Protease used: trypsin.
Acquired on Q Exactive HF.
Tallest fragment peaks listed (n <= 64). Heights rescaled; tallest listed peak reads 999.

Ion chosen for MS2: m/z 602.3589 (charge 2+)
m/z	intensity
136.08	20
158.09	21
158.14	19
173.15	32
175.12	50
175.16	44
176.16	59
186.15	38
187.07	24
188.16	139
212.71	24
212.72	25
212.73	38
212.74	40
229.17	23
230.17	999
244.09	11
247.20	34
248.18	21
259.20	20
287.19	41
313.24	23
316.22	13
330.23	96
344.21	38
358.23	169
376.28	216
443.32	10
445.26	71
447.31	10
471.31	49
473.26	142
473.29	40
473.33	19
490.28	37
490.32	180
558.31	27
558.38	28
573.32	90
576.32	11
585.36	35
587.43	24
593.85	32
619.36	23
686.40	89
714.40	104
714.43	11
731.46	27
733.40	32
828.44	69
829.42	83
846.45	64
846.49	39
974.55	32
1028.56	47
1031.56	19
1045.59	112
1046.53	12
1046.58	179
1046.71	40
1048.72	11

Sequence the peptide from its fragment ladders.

At charge 2+, a precursor m/z of 602.3589 gives a neutral mass of 1202.703 Da.

y ions: C-terminus first, starting mass water plus a proton (19.018):
y1 376.28: +357.26 = K(+229.16)
y2 490.32: +114.04 = N
y4 731.46: +241.14 = a gap, perhaps L/I + Q
Step from the final y ion to the whole peptide (MH+): 472.25 = a gap, perhaps D + Q, or E + N, or G + W, after taking off the terminal +229.16

b series, N-terminal residue first, counted from a proton (1.007):
b1 287.19: +286.18 = G with the terminal +229.16
b2 344.21: +57.02 = G
b3 473.26: +129.05 = E
b5 714.40: +241.14 = a gap, perhaps L/I + Q
b6 828.44: +114.04 = N
Between the last b ion and the whole peptide (MH+ - H2O): 357.26 = K(+229.16)

The steps fix [TMT6plex]-GGE<gap 241.14>NK[TMT6plex], where a mass stands for residues that they leave open.

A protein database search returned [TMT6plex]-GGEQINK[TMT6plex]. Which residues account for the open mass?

The gap of 241.14 is QI, calculated 241.143.
Total: 1202.702 Da calculated, 1202.703 Da from the precursor.

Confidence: probable
Matched peaks: 230.17 [tag ion]; 259.20 [a1]; 287.19 [b1]; 316.22 [a2]; 344.21 [b2]; 376.28 [y1]; 445.26 [a3]; 473.26 [b3]; 473.29 [y2-NH3]; 490.32 [y2]; 593.85 [parent-NH3²⁺]; 686.40 [a5]; 714.40 [b5]; 714.43 [y4-NH3]; 731.46 [y4]; 828.44 [b6]